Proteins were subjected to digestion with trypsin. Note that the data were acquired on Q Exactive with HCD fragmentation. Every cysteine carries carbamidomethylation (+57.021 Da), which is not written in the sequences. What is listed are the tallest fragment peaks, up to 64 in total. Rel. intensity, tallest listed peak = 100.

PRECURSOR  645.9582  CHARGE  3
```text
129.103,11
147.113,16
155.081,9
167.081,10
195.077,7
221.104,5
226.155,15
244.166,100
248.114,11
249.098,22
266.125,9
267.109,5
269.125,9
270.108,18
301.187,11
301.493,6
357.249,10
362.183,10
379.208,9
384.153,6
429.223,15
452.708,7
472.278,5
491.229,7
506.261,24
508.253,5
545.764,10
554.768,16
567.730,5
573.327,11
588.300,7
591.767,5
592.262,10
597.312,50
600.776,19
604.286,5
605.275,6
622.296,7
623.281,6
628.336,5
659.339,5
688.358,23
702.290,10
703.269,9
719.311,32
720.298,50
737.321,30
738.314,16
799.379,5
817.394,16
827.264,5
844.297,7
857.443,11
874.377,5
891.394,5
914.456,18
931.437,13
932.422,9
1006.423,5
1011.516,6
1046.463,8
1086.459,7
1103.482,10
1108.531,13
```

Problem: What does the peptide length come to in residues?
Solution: Length: 17 residues.

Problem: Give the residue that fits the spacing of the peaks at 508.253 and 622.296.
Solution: The spacing comes out at 114.043. That corresponds to asparagine (N), residue mass 114.043.

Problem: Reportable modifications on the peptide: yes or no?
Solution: No modification to report.

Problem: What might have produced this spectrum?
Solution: QHLENDPGNNEDTDIPK
Probability: 99%

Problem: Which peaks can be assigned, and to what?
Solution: 244.17 = y2 | 720.30 = b6-NH3 | 719.31 = b6-H2O | 737.32 = b6 | 688.36 = y6 | 249.10 = b2-NH3 | 270.11 = int. DPG | 817.39 = y7 | 147.11 = y1 | 226.16 = y2-H2O | 931.44 = y8 | 248.11 = b2-H2O | 129.10 = y1-H2O | 573.33 = y5 | 357.25 = y3 | 362.18 = b3-NH3 | 379.21 = b3 | 155.08 = int. PG | 266.13 = b2 | 269.13 = int. PGN | 491.23 = b4-NH3 | 622.30 = b5 | 384.15 = int. NDPG | 605.28 = b5-NH3 | 891.39 = b8 | 799.38 = y7-H2O | 472.28 = y4 | 604.29 = b5-H2O | 591.77 = y11-NH3^2 | 508.25 = b4 | 874.38 = b8-NH3

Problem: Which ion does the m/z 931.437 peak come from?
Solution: Peak at m/z 931.437, assigned y8: the last 8 residues (NEDTDIPK), charge 1+.